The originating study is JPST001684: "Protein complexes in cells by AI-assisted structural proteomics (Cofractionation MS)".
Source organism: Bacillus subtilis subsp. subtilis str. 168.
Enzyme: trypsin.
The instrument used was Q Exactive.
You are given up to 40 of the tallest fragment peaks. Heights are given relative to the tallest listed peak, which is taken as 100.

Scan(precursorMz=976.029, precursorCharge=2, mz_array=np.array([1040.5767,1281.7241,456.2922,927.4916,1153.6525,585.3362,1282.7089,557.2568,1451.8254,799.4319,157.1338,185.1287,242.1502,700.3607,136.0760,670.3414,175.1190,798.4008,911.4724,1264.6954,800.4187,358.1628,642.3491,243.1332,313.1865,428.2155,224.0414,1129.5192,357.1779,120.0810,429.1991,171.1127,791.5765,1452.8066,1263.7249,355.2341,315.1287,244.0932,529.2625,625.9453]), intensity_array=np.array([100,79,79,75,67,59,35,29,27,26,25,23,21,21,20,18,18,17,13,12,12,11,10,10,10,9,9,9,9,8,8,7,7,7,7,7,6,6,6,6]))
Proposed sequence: ALEDAGIQIIQVDEPALR
Certainty: high, 99%
Matched intensity: 83%
Bonds covered: 13 of 17
What each peak is: a2 (157.1338), int GI (171.1127), y1 (175.1190), b2 (185.1287), int IQ (242.1502), int LE (243.1332), int DAG (244.0932), int IQI (355.2341), int DAGI (357.1779), int LED (358.1628), b4 (429.1991), y4 (456.2922), a6 (529.2625), b6 (557.2568), y5 (585.3362), a7 (642.3491), b7 (670.3414), y6 (700.3607), b8 (798.4008), y7 (799.4319), y8 (927.4916), y9 (1040.5767), y10 (1153.6525), y11-NH3 (1264.6954), y11 (1281.7241), y13 (1451.8254)